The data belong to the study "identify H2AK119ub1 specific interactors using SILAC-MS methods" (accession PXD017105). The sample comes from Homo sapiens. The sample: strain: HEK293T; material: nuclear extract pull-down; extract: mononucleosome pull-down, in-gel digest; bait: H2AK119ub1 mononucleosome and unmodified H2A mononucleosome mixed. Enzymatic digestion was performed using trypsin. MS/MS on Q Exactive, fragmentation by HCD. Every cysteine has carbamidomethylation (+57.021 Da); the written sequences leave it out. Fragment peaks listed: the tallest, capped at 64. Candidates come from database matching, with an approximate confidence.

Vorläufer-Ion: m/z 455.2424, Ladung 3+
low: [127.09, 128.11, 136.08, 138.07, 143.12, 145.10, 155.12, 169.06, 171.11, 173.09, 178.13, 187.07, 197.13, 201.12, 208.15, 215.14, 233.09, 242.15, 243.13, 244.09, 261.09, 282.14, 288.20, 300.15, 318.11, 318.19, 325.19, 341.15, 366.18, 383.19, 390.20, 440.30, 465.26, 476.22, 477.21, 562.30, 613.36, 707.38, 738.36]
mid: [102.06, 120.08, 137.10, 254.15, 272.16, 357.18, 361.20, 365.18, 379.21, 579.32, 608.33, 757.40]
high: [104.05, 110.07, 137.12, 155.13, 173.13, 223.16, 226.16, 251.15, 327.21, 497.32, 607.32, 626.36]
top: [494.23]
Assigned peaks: 155.13 is y1, 226.16 is y2, 327.21 is y3, 440.30 is y4, 497.32 is y5, 626.36 is y6, 757.40 is y7, 251.15 is b2, 379.21 is b3, 494.23 is b4, 607.32 is b5, 738.36 is b6, 137.12 is y1-H2O, 208.15 is y2-H2O, 361.20 is b3-H2O, 476.22 is b4-H2O, 477.21 is b4-NH3, 223.16 is a2, 579.32 is a5, 143.12 is GL-CO internal, 145.10 is TA-CO internal, 169.06 is EG-H2O internal, 171.11 is GL internal, 173.09 is TA internal, 187.07 is EG internal, 197.13 is LT-H2O internal, 215.14 is LT internal, 233.09 is ME-CO internal, 242.15 is LQ internal, 244.09 is QD internal, 254.15 is GLT-H2O internal, 261.09 is ME internal, 272.16 is GLT internal, 282.14 is EGL-H2O internal, 300.15 is EGL internal, 318.11 is MEG internal, 357.18 is LQD internal, 102.06 is imm(E), 104.05 is imm(M), 110.07 is imm(H)
Suggested sequence: HLQDLMEGLTAK(+8)
Conf.: firm
Could also be: none found
PTMs: a heavy SILAC label on K12 | Monoisotopic mass: 1362.7057 Da | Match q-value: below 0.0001 | Protein's organism: Homo sapiens | Order taken from the database: H1-L2